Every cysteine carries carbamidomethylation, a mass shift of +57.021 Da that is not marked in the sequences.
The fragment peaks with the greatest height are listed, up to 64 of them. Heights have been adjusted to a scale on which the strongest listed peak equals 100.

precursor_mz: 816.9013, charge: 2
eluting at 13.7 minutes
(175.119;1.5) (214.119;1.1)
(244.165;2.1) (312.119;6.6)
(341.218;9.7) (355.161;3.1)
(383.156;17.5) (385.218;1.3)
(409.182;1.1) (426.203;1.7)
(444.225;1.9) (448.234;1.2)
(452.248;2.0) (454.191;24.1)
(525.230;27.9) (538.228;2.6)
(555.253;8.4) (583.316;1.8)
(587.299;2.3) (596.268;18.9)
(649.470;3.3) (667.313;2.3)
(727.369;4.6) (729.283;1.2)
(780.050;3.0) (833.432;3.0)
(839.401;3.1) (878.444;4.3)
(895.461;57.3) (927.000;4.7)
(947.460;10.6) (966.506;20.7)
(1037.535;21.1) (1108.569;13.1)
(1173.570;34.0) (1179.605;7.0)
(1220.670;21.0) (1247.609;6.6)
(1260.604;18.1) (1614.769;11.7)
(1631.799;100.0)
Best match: [Gln->pyro-Glu]-QEAAAAAAAPAGSNQPPK (high)
PTMs: cyclisation to pyroglutamate on the N-terminus; Elemental formula: C69H109N21O25; Monoisotopic mass: 1631.7903 Da; Error: -1.4 ppm; Taxon: Chlamydomonas reinhardtii; Neutral mass: 1631.788 Da
Ions assigned:
214.119	internal AAA
244.165	y2
312.119	b3
341.218	y3
355.161	a4
383.156	b4
448.234	y9 2+
452.248	y4-NH3
454.191	b5
525.230	b6
555.253	internal PAGSNQ
583.316	y5
596.268	b7
727.369	y7
878.444	y9-NH3
895.461	y9
966.506	y10
1037.535	y11
1108.569	y12
1179.605	y13

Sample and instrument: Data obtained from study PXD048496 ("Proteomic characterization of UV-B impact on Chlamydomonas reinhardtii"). The biological source of the sample is Chlamydomonas reinhardtii. Experimental condition: material: cells, membrane-enriched pellet; treatment: UV-B; time: 16 h; medium: High Salt Medium. Protein digestion was performed with trypsin. Spectrometer: Q Exactive HF.